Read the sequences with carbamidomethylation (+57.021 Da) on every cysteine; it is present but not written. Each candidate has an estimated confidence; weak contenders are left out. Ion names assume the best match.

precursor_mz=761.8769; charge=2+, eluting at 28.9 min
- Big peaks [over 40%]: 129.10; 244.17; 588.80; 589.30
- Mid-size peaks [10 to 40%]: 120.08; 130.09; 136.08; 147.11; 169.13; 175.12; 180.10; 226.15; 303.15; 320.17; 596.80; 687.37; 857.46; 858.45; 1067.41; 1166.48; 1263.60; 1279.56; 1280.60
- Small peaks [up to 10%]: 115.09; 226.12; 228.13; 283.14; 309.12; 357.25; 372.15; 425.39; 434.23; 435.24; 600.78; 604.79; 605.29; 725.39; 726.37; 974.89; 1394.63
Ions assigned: 147.11 -> y(1); 244.17 -> y(2); 357.25 -> y(3); 1263.60 -> y(11); 1394.63 -> y(12); 129.10 -> y(1)-H2O; 130.09 -> y(1)-NH3; 226.15 -> y(2)-H2O; 372.15 -> b(3)-NH3; 120.08 -> immonium F
ID: KMEEDGTFEVLPK
How sure: 0.90
Calculated monoisotopic mass: 1521.7385 Da
Precursor mass error: +0.5 ppm
Cleavages seen: 5 of 12
Protein: Small ribosomal subunit protein uS2 (rpsB, B0MDL9)
Order taken from the database: E3-V10

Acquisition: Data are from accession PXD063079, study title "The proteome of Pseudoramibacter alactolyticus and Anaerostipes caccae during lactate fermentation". The study's record names Anaerostipes caccae and Pseudoramibacter alactolyticus. Conditions of this sample: material: cells; time: mid-exponential phase. Digestion: trypsin. Note that the data were acquired on Q Exactive with HCD fragmentation.